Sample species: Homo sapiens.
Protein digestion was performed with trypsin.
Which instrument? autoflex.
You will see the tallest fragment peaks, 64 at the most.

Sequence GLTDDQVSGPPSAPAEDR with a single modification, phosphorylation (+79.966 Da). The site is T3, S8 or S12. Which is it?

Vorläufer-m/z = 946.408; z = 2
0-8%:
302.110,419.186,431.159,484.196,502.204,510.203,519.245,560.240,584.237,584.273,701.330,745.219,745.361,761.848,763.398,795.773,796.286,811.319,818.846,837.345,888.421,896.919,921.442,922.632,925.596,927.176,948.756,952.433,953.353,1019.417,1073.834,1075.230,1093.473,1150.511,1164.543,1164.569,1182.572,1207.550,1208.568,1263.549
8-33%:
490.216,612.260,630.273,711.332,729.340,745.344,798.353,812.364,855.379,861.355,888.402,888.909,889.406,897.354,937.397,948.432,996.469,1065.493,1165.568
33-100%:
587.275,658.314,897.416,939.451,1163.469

The modification sits at S8, so the peptide is GLTDDQVS[+79.9663]GPPSAPAEDR. The signal assigned to y7 at 745.344, y9 at 939.451 and y10 at 996.469 is compatible with S8 and not with S12. Evidence: b6 at 630.273, b7 at 729.340 and y11 at 1163.469. Fits S8. Does not fit T3.

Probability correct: 99%
Annotation:
p-H3PO4++ 897.416
y5 587.275
y11 1163.469
y9 939.451
y6 658.314
b6 630.273
b7 729.340
b7-H2O 711.332
p-H2O++ 937.397
y10 996.469
y11-H3PO4 1065.493
b8-H3PO4 798.353
y16-H3PO4++ 812.364
b9-H3PO4 855.379
y7 745.344
y4 490.216
b6-H2O 612.260
y16++ 861.355
b5-H2O 484.196
b10-H3PO4 952.433
b13-H3PO4 1207.550
y3 419.186
y15-H3PO4++ 761.848
b9 953.353
y12-H3PO4 1164.569
b5 502.204
y9-H2O 921.442